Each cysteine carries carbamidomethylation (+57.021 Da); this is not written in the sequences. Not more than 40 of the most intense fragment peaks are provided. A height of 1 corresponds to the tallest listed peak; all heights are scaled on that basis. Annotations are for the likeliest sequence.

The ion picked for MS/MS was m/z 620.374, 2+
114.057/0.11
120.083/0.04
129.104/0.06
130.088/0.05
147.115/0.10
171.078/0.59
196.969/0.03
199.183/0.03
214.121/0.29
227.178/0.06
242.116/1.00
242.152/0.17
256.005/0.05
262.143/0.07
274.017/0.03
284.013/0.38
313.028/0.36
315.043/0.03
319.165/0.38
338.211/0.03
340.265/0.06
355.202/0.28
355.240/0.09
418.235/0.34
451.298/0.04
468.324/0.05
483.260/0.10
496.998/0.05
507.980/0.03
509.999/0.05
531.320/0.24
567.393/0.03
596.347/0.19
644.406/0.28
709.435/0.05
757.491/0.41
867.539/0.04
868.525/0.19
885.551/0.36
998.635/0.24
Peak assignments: 114.057 b1, 129.104 y1-H2O, 130.088 y1-NH3, 147.115 y1, 171.078 b2, 199.183 int LL-CO, 214.121 a3, 227.178 int LL, 242.116 b3, 242.152 int LQ, 262.143 y2, 319.165 y3, 340.265 int LLL, 355.202 b4, 355.240 int LQL, 418.235 y4, 468.324 int LQLL, 483.260 b5, 531.320 y5, 596.347 b6, 644.406 y6, 709.435 b7, 757.491 y7, 867.539 y8-H2O, 868.525 y8-NH3, 885.551 y8, 998.635 y9
Matches:
1) (+42.01)-AGALQLLLVGDK, 99%
Chemical formula: C56H98N14O17 | Explained intensity: 83% | Bonds covered: 11 of 11 | From protein: Phospholipid transfer protein (PLTP, P55058) | Species: Homo sapiens | Neutral mass: 1238.733 Da

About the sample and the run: Material from Homo sapiens was analysed. enzyme=trypsin. The spectra were recorded with HCD fragmentation.